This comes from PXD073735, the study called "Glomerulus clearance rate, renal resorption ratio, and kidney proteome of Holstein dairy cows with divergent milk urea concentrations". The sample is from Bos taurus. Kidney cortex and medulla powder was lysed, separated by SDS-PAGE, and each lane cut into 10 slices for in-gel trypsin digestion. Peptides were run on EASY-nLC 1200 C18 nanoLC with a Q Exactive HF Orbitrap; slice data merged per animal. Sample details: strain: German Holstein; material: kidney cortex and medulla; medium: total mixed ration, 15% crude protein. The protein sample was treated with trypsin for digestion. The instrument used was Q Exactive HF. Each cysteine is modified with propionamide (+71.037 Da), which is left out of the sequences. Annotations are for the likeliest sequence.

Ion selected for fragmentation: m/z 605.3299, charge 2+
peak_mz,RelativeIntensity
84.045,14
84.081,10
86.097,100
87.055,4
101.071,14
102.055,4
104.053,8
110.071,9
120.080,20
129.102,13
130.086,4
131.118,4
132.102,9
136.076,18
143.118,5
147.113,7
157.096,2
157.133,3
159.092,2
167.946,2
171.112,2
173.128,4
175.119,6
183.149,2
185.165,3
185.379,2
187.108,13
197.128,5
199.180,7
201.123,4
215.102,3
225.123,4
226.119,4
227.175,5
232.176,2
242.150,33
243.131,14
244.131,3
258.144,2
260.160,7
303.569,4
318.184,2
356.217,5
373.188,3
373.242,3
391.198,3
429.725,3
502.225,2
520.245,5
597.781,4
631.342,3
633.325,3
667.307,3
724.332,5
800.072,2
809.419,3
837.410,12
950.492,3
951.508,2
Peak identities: Imm-E-H2O (84.045) | Imm-K-NH3 (84.081) | Imm-L/I (86.097) | Imm-Q (101.071) | Imm-E (102.055) | Imm-F (120.080) | y1 (132.102) | internal GI-CO (143.118) | internal GI (171.112) | internal IL-CO (199.180) | b2-H2O (226.119) | internal IL (227.175) | y2-H2O (242.150) | y2-NH3 (243.131) | b2 (244.131) | y2 (260.160) | y3-NH3 (356.217) | b3-H2O (373.188) | y3 (373.242) | b3 (391.198) | b4-H2O (502.225) | b4 (520.245) | b5 (667.307) | b6 (724.332) | a7 (809.419) | b7 (837.410) | b8 (950.492)
ID: DKFEFGILQL - very high
Modified residues: none
Chemical formula: C58H88N12O16
Monoisotopic mass: 1208.6441 Da
Error: +0.9 ppm
Intensity explained: 66%
Backbone bonds with an ion: 8 of 9
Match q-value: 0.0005
Observed mass: 1208.645 Da
Specificity: one end was not made by the enzyme
Order taken from the database: D1-K2